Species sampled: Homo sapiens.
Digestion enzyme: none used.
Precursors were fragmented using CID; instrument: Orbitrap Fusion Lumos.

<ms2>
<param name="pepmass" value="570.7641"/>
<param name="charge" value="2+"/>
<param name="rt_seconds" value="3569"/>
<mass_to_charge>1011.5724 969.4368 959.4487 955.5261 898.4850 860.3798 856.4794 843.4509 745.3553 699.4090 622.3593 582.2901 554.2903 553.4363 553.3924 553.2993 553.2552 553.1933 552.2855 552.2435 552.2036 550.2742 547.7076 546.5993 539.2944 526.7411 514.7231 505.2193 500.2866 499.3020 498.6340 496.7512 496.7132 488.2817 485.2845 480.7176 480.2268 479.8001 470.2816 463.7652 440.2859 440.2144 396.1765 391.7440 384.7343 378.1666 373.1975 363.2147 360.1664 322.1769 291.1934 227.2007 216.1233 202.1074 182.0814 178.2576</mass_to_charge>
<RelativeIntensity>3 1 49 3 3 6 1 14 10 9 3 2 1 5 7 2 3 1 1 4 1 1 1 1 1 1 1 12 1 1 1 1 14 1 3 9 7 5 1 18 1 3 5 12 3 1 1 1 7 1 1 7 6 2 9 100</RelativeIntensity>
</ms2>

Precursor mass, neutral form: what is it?
It is 1139.514 Da, since (m/z − 1.00728) × 2 gives that value.

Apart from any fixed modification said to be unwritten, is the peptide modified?
No, nothing to report.

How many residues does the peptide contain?
Residues: 9.

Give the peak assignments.
b(8) (959.4487), b(6) (745.3553), y(1) (182.0814), b(7) (860.3798), y(3) (396.1765), b(5) (582.2901), a(5) (554.2903), y(3)-H2O (378.1666)

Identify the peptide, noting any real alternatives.
NPQELYDVY
Chance of being right: 0.95

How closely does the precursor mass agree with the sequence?
Calculated m/z: 570.7640; error: +0.1 ppm.